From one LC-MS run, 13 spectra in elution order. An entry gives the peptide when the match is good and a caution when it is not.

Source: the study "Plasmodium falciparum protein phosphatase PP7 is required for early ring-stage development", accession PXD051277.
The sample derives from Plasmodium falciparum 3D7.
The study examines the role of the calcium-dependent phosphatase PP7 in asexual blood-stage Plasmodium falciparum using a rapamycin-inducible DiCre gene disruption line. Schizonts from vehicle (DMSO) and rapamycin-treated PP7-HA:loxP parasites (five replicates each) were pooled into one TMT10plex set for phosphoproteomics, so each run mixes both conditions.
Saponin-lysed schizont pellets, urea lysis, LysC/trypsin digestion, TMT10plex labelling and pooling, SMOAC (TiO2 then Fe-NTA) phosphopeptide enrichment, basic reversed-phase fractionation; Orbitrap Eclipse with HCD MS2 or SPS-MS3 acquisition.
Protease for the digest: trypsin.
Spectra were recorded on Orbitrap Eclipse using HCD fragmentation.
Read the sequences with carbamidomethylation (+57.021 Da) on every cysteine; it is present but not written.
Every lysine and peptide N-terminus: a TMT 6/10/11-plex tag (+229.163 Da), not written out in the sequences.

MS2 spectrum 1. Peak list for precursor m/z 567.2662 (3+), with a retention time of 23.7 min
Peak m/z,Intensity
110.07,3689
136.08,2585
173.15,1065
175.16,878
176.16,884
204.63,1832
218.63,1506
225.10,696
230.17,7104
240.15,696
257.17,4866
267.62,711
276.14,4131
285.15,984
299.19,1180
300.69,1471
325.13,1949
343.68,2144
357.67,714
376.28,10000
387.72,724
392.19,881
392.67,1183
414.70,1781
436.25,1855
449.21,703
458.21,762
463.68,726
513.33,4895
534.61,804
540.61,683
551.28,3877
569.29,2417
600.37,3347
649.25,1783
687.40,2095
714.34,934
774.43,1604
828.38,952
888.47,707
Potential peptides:
* S[+79.9663]HDYNSSSHK, very high, 99%
Modified residues: phosphorylation on S1
Elemental formula: C63[13C]8H109N18[15N]2O26P
Calculated monoisotopic mass: 1698.7769 Da
Protein: Eukaryotic translation initiation factor 2-alpha kinase PK4 (PK4, C6KTB8)
Organism: Plasmodium falciparum
Stretches of unproven order: S1-H2
Assigned peaks: imm. H (110.07), imm. Y (136.08), b2-H3PO4++ (218.63), internal SH (225.10), whole tag (230.17), y2++ (257.17), b2++ (267.62), b3-H3PO4++ (276.14), y3++ (300.69), b3++ (325.13), b4-H3PO4++ (357.67), y1 (376.28), y5++ (387.72), b5-H3PO4++ (414.70), b2-H3PO4 (436.25), b6-H3PO4++ (458.21), b5++ (463.68), y2 (513.33), parent-H3PO4+++ (534.61), b3-H3PO4 (551.28), y3 (600.37), b3 (649.25), y4 (687.40), b4-H3PO4 (714.34), y5 (774.43), b5-H3PO4 (828.38), y6 (888.47)

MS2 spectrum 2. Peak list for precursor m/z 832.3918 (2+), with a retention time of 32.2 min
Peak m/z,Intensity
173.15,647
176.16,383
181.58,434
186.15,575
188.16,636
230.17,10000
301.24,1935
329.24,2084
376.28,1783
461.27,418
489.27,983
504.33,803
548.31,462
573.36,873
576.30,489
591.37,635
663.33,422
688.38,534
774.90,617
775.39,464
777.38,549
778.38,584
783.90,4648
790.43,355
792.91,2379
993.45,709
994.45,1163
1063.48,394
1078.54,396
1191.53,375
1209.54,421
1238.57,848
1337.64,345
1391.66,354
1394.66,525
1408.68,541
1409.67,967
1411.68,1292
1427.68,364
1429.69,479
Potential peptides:
* VCSSNTDS[+79.9663]QK, high, 95%
Modified residues: phosphorylation on S8
Elemental formula: C58[13C]8H113N16[15N]2O27PS
Calculated monoisotopic mass: 1662.7690 Da
Protein: Uncharacterized protein (PF3D7_0821400, Q8IB48)
Organism: Plasmodium falciparum
Stretches of unproven order: T6-D7
Assigned peaks: whole tag (230.17), a1 (301.24), b1 (329.24), y1 (376.28), a2 (461.27), b2 (489.27), y2 (504.33), a3 (548.31), y3-H3PO4 (573.36), b3 (576.30), b4 (663.33), y4-H3PO4 (688.38), b5 (777.38), b7 (993.45)

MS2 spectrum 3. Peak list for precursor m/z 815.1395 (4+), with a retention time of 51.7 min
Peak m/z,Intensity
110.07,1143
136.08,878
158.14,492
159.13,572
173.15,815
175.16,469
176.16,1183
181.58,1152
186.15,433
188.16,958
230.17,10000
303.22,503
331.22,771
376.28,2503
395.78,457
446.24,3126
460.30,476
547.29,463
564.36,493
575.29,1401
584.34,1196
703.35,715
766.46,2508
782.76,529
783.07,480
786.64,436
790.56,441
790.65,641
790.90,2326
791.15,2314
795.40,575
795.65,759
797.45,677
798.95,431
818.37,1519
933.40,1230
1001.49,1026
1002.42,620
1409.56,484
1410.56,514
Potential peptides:
* TDEQDDS[+79.9663]YEDSEKEEEGKK, moderate, 75%
* TDEQDDSYEDS[+79.9663]EKEEEGKK, very low, 20%
The fragments leave the site open.
Protein: Rho GTPase-activating protein, putative (PF3D7_1007200, Q8IJX0)
Organism: Plasmodium falciparum
Assigned peaks, assuming the first: imm. Y (136.08), whole tag (230.17), a1 (303.22), b1 (331.22), y1 (376.28), y3++ (395.78), b2 (446.24), y4++ (460.30), a3 (547.29), b3 (575.29), y9+++ (584.34), b4 (703.35), y3 (790.56), parent-H3PO4++++ (790.65), parent-H3PO4++++ iso1 (790.90), parent-H3PO4++++ iso2 (791.15), b5 (818.37), b6 (933.40), b7-H3PO4 (1002.42), b10-H3PO4 (1409.56), b10-H3PO4 iso1 (1410.56)

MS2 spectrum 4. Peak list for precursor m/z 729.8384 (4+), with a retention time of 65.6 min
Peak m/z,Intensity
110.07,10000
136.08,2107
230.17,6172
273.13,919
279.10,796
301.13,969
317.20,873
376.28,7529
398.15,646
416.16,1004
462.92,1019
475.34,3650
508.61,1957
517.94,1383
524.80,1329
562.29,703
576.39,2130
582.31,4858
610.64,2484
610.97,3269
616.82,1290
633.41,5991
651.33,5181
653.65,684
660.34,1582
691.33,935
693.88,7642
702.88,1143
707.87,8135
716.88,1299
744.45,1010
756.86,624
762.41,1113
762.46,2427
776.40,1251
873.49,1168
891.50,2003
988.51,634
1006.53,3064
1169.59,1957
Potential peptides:
* SMNEKDS[+79.9663]S[+79.9663]IHYDEEGTVK, moderate, 65%
* SMNEKDS[+79.9663]SIHY[+79.9663]DEEGTVK, very low, 30%
The fragments leave the site open.
Protein: Uncharacterized protein (PF3D7_1237900, Q8I544)
Organism: Plasmodium falciparum
Assigned peaks, assuming the first: imm. H (110.07), imm. Y (136.08), whole tag (230.17), internal HY-CO (273.13), internal YD (279.10), internal HY (301.13), b1 (317.20), y1 (376.28), internal HYD (416.16), y2 (475.34), b5++ (524.80), b3 (562.29), y3 (576.39), b6++ (582.31), b7-H3PO4++ (616.82), y4 (633.41), b4 (691.33), y5-H2O (744.45), b9-H3PO4++ (756.86), y5 (762.46), y6-H2O (873.49), y6 (891.50), y7-H2O (988.51), y7 (1006.53), y8 (1169.59)

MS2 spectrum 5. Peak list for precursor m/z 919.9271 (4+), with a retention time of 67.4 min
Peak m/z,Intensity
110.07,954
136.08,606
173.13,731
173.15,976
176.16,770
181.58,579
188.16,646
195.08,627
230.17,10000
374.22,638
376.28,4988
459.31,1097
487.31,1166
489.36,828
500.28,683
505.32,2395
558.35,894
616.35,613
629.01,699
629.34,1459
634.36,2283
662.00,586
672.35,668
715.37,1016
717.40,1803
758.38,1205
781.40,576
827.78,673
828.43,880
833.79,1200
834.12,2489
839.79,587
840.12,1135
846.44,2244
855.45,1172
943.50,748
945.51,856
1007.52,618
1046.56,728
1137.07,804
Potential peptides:
* NKNS[+79.9663]DKS[+79.9663]ETNDEEEVTVEM[+15.9949]EEK, very low, 20%
* NKNS[+79.9663]DKSETNDEEEVT[+79.9663]VEM[+15.9949]EEK, very low, 15%
* NKNS[+79.9663]DKSET[+79.9663]NDEEEVTVEM[+15.9949]EEK, very low, 15%
The fragments leave the site open.
Assigned peaks, assuming the first: whole tag (230.17), y1 (376.28), y2-H2O (487.31), b5-H3PO4++ (500.28), y2 (505.32), y3-H2O (616.35), y3 (634.36), y4-CH4SO (717.40), y4 (781.40), y5-CH4SO (846.44), y6-CH4SO (945.51), y7-CH4SO (1046.56)

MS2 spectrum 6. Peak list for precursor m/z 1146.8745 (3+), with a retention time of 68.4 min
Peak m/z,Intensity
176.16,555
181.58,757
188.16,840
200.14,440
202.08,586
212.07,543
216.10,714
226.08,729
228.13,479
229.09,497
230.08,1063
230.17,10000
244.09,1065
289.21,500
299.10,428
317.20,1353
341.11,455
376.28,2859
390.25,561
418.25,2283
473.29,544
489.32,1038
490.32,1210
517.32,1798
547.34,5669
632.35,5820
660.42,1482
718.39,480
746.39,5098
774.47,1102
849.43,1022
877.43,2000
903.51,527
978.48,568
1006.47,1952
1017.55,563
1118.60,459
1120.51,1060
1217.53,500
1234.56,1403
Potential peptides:
* STVDNMENNVNDSNLNESNTNENIGNK, very high, 99%
Modified residues: only the fixed ones
Elemental formula: C131[13C]8H226N40[15N]2O57S
Calculated monoisotopic mass: 3437.6007 Da
Protein: histone acetyltransferase (PF3D7_0416400, C0H4A7)
Organism: Plasmodium falciparum
Stretches of unproven order: V10-N19
Assigned peaks: internal NL-CO (200.14), internal SN (202.08), internal NT (216.10), internal EN-H2O (226.08), internal NL (228.13), internal NN (229.09), internal DN (230.08), whole tag (230.17), internal EN (244.09), a1 (289.21), b1 (317.20), y1 (376.28), a2 (390.25), b2 (418.25), y2-NH3 (473.29), a3 (489.32), y2 (490.32), b3 (517.32), y3 (547.34), b4 (632.35), y4 (660.42), a5 (718.39), b5 (746.39), y5 (774.47), a6 (849.43), b6 (877.43), y6 (903.51), a7 (978.48), b7 (1006.47), y7 (1017.55), y8 (1118.60), b8 (1120.51), b9-NH3 (1217.53), b9 (1234.56)

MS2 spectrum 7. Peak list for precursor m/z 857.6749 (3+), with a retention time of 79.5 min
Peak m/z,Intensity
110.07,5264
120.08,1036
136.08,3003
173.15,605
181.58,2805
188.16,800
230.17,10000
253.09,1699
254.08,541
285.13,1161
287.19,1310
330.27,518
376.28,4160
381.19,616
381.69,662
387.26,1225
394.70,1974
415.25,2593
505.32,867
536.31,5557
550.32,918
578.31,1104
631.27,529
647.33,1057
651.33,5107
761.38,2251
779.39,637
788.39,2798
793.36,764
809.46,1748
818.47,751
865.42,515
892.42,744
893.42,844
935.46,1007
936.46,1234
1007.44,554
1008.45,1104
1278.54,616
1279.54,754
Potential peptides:
* GQYS[+79.9663]NMDS[+79.9663]SNYFHDCK, low, 40%
* GQYS[+79.9663]NMDSS[+79.9663]NYFHDCK, very low, 30%
* GQYS[+79.9663]NMDSSNY[+79.9663]FHDCK, very low, 30%
The fragments leave the site open.
Protein: choline-phosphate cytidylyltransferase (PF3D7_1316600, Q8IEE9)
Organism: Plasmodium falciparum
Assigned peaks, assuming the first: imm. H (110.07), imm. F (120.08), imm. Y (136.08), whole tag (230.17), internal HD (253.09), internal FH (285.13), b1 (287.19), y1 (376.28), a2 (387.26), y4++ (394.70), b2 (415.25), y2 (536.31), a3 (550.32), b3 (578.31), b4-H3PO4 (647.33), y3 (651.33), b5-H3PO4 (761.38), y4 (788.39), b6-H3PO4 (892.42), b6-H3PO4 iso1 (893.42), y5 (935.46), b7-H3PO4 (1007.44)

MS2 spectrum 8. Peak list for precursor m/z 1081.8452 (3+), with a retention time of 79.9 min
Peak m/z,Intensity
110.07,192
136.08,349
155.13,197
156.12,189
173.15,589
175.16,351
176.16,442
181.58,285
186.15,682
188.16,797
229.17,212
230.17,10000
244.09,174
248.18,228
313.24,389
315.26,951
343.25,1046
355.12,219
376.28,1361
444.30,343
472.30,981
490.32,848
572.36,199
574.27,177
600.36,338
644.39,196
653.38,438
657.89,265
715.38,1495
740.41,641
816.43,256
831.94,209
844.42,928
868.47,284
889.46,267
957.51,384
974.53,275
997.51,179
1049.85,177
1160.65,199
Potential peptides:
* LEQDELKY[+79.9663]SDDENEEQSYNK, low, 50%
* LEQDELKYS[+79.9663]DDENEEQSYNK, low, 40%
* LEQDEIKY[+79.9663]SDDENEEQSYNK, very low, 10%
Protein: U4/U6.U5 tri-snRNP-associated protein 1, putative (PF3D7_0323700, O97303)
Organism: Plasmodium falciparum
Assigned peaks, assuming the first: imm. Y (136.08), whole tag (230.17), a1 (315.26), b1 (343.25), y1 (376.28), a2 (444.30), b2 (472.30), y2 (490.32), a3 (572.36), b3 (600.36), y3 (653.38), b7++ (657.89), b4 (715.38), y4 (740.41), a5 (816.43), b5 (844.42), y5 (868.47), b6 (957.51), y6 (997.51)

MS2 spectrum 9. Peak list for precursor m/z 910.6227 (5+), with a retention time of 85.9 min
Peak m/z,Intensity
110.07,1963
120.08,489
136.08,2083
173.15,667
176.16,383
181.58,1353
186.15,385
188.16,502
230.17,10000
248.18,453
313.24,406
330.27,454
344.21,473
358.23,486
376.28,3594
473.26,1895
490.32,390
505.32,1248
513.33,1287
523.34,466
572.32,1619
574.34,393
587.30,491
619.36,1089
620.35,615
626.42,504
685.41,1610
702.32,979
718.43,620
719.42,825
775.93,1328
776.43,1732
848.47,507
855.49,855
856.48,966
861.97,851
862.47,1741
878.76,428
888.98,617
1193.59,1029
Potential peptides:
* QDVLYETDKPQTM[+15.9949]DEAS[+79.9663]YEETVDEDAHHVNEK, very low, 30%
* QDVLYETDKPQTM[+15.9949]DEASY[+79.9663]EETVDEDAHHVNEK, very low, 25%
* QDVLYETDKPQTM[+15.9949]DEASYEET[+79.9663]VDEDAHHVNEK, very low, 20%
* QDVLYETDKPQT[+79.9663]M[+15.9949]DEASYEETVDEDAHHVNEK, very low, 15%
The fragments leave the site open.
Protein: High molecular weight rhoptry protein 3 (RhopH3, Q8I395)
Organism: Plasmodium falciparum
Assigned peaks, assuming the first: imm. H (110.07), imm. Y (136.08), whole tag (230.17), b1 (358.23), y1 (376.28), b2 (473.26), y2 (505.32), b3 (572.32), internal TDK (574.34), y3 (619.36), b4 (685.41), y4 (718.43), b9++ (775.93), b9++ iso1 (776.43), b5 (848.47), y5 (855.49), b8 (1193.59)

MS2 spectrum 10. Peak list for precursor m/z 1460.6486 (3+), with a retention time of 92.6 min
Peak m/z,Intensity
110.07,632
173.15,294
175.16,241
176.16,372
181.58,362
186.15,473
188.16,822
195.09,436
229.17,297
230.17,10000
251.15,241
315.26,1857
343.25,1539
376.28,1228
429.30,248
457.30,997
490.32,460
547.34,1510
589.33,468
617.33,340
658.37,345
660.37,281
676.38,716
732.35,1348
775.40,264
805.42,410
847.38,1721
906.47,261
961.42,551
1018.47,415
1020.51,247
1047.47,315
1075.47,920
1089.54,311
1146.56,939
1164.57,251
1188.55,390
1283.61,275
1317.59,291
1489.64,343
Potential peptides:
* INCDDNNLEGDS[+79.9663]FNVANRNDSIVLHGS[+79.9663]NTEEGNK, low, 50%
* INCDDNNLEGDSFNVANRNDS[+79.9663]IVLHGS[+79.9663]NTEEGNK, low, 40%
* INCDDNNLEGDS[+79.9663]FNVANRNDS[+79.9663]IVLHGSNTEEGNK, very low, 5%
The fragments leave the site open.
Protein: Uncharacterized protein (PF3D7_0609700, C6KSU4)
Organism: Plasmodium falciparum
Assigned peaks, assuming the first: imm. H (110.07), internal HG (195.09), whole tag (230.17), internal LH (251.15), a1 (315.26), b1 (343.25), y1 (376.28), a2 (429.30), b2 (457.30), y2 (490.32), y3 (547.34), a3 (589.33), b3 (617.33), y4-H2O (658.37), y4 (676.38), b4 (732.35), y5 (805.42), b5 (847.38), y6 (906.47), b6 (961.42), y7 (1020.51), a7 (1047.47), b7 (1075.47), y8-H3PO4 (1089.54), y9-H3PO4 (1146.56), b8 (1188.55), y10-H3PO4 (1283.61), b9 (1317.59), b11 (1489.64)

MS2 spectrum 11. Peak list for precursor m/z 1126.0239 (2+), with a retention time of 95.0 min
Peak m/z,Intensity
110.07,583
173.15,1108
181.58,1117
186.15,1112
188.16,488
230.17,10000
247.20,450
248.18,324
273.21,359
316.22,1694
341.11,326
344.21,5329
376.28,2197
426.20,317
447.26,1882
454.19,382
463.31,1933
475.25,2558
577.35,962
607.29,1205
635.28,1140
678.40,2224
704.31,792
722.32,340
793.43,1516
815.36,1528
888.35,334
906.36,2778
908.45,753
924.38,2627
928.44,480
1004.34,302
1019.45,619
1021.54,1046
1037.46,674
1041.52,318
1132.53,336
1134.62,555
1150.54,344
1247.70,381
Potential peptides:
* NMCSS[+79.9663]DIILDDTNSK, high, 90%
* NMCS[+79.9663]SDIILDDTNSK, very low, 10%
The fragments leave the site open.
Modified residues: phosphorylation on S5
Elemental formula: C83[13C]8H154N21[15N]2O36PS2
Calculated monoisotopic mass: 2250.0315 Da
Protein: AP2 domain transcription factor (PF3D7_0604100, C6KSN9)
Organism: Plasmodium falciparum
Stretches of unproven order: S5-D6
Assigned peaks, assuming the first: whole tag (230.17), a1 (316.22), b1 (344.21), y1 (376.28), a2 (447.26), y2 (463.31), b2 (475.25), y3 (577.35), a3 (607.29), b3 (635.28), y4 (678.40), b4-H2O (704.31), b4 (722.32), y5 (793.43), b6-H3PO4 (906.36), y6 (908.45), b6 (1004.34), b7-H3PO4 (1019.45), y7 (1021.54), b8-H3PO4 (1132.53), y8 (1134.62), y9 (1247.70)

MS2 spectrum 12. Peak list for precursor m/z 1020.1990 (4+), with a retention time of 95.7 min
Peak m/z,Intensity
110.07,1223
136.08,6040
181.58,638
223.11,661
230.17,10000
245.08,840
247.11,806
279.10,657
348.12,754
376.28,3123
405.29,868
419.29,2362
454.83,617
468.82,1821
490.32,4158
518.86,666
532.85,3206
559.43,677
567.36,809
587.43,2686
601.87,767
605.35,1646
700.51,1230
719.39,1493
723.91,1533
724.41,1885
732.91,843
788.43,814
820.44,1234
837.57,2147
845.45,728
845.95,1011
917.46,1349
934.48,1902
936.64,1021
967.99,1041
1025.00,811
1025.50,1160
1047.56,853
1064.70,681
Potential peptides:
* KIHVQS[+79.9663]SEDENEDDEEYDS[+79.9663]YINTNDNK, low, 40%
* KIHVQS[+79.9663]SEDENEDDEEY[+79.9663]DSYINTNDNK, very low, 25%
* KIHVQS[+79.9663]SEDENEDDEEYDSY[+79.9663]INTNDNK, very low, 20%
* KIHVQSS[+79.9663]EDENEDDEEYDS[+79.9663]YINTNDNK, very low, 5%
The fragments leave the site open.
Protein: Uncharacterized protein (PF3D7_0609700, C6KSU4)
Organism: Plasmodium falciparum
Assigned peaks, assuming the first: imm. H (110.07), imm. Y (136.08), whole tag (230.17), internal ED (245.08), internal YD (279.10), y1 (376.28), b3++ (419.29), b4++ (468.82), y2 (490.32), b5++ (532.85), a1 (559.43), b6-H3PO4++ (567.36), b1 (587.43), y3 (605.35), b2 (700.51), y4 (719.39), b9-H3PO4++ (732.91), y5 (820.44), b3 (837.57), y6-NH3 (917.46), y6 (934.48), b4 (936.64), y7 (1047.56), b5 (1064.70)

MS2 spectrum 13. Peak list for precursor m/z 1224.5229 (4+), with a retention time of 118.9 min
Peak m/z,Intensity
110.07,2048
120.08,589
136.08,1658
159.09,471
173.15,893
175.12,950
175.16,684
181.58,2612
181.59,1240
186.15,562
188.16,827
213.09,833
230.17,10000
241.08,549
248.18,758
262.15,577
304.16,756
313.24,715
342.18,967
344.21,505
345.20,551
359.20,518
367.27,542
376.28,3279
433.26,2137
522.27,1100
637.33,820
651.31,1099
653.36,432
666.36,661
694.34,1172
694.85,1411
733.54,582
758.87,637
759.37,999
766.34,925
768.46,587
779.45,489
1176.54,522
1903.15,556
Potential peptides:
* KYDYEDDEIES[+79.9663]DYDDEEDQDS[+79.9663]KDIIVDDEYPSR, low, 50%
* KYDYEDDEIESDY[+79.9663]DDEEDQDS[+79.9663]KDIIVDDEYPSR, very low, 20%
* KYDYEDDEIES[+79.9663]DY[+79.9663]DDEEDQDSKDIIVDDEYPSR, very low, 20%
The fragments leave the site open.
Protein: Transcription elongation factor SPT6, putative (PF3D7_1406200, Q8IM32)
Organism: Plasmodium falciparum
Assigned peaks, assuming the first: imm. Y (136.08), y1 (175.12), whole tag (230.17), y2 (262.15), y3-NH3 (342.18), y3 (359.20), b3++ (433.26), y4 (522.27), y5 (651.31), b7++ (694.34), b7++ iso1 (694.85), b8++ (758.87), b8++ iso1 (759.37), y6 (766.34)